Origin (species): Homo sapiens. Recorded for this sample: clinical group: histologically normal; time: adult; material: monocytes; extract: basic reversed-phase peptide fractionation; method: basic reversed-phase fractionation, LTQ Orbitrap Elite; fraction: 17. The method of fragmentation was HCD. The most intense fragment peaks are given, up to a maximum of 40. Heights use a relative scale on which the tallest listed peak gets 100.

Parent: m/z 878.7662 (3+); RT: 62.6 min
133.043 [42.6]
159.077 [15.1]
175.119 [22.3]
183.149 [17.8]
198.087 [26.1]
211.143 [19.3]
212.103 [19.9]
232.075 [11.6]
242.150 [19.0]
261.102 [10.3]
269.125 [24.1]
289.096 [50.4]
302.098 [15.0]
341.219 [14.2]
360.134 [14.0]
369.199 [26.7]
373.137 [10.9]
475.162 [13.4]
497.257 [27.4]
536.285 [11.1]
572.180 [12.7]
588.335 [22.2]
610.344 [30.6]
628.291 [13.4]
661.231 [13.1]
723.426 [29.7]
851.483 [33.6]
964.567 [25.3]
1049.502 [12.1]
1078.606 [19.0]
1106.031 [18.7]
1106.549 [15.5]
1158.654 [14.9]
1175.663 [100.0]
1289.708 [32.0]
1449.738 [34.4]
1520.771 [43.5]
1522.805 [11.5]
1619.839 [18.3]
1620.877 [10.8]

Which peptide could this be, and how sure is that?
AGC[Carbamidomethyl]ADDALAGLVAC[Carbamidomethyl]NPNLQLLQGHR
Assignment confidence: very high

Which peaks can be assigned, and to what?
1175.663 (y10) | 289.096 (b3) | 1520.771 (y13) | 133.043 (imm(C(cam))) | 1449.738 (y12) | 851.483 (y7) | 1289.708 (y11) | 610.344 (y5) | 723.426 (y6) | 497.257 (y4) | 369.199 (y3) | 964.567 (y8) | 175.119 (y1) | 588.335 (y10 2+) | 212.103 (internal-NP) | 242.150 (internal-LQ) | 1078.606 (y9) | 1619.839 (y14) | 302.098 (internal-ADD) | 341.219 (internal-AGLV) | 360.134 (b4) | 475.162 (b5) | 572.180 (b6-H2O) | 232.075 (internal-C[Carbamidomethyl]A) | 373.137 (internal-ADDA) | 261.102 (a3)

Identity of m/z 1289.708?
You are looking at y11 at m/z 1289.708, which corresponds to the last 11 residues (NPNLQLLQGHR), charge 1+.

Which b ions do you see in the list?
b3, b4 and b5.

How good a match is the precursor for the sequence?
Against the calculated m/z of 878.7674, the error is -1.3 ppm.

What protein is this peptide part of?
Triokinase/FMN cyclase (TKFC, Q3LXA3), residues 11 to 35.